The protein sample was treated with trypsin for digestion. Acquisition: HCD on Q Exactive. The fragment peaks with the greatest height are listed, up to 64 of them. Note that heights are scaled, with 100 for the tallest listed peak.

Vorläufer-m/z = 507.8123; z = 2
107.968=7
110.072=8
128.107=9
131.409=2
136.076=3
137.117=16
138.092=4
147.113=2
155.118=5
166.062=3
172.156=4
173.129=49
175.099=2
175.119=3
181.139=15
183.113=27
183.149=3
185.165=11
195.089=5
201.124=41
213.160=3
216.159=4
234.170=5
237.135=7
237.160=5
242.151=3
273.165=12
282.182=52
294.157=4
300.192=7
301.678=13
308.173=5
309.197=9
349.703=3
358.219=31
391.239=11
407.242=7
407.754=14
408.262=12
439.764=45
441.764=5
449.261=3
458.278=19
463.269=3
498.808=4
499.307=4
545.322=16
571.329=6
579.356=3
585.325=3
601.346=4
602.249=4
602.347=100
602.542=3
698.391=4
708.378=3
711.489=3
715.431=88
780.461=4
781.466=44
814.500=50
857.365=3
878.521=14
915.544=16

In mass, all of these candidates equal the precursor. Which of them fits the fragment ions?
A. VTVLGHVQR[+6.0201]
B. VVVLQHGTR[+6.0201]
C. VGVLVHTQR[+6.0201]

The answer is A.

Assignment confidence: 0.99
Assignments:
- 110.07: imm(H)
- 173.13: a(2)
- 181.14: y(1)
- 183.11: b(2)-H2O
- 185.17: int. VL-CO
- 195.09: int. GH
- 201.12: b(2)
- 213.16: int. VL
- 237.14: int. HV
- 273.17: y(4)(2+)
- 282.18: b(3)-H2O
- 294.16: int. GHV
- 300.19: b(3)
- 301.68: y(5)(2+)
- 308.17: int. LGH
- 309.20: y(2)
- 349.70: y(6)-NH3(2+)
- 358.22: y(6)(2+)
- 391.24: y(3)-NH3
- 407.24: int. VLGH
- 407.75: y(7)(2+)
- 408.26: y(3)
- 458.28: y(8)(2+)
- 498.81: prec-H2O(2+)
- 499.31: prec-H2O(2+) 13C
- 545.32: y(4)
- 585.33: y(5)-NH3
- 602.35: y(5)
- 715.43: y(6)
- 814.50: y(7)
- 915.54: y(8)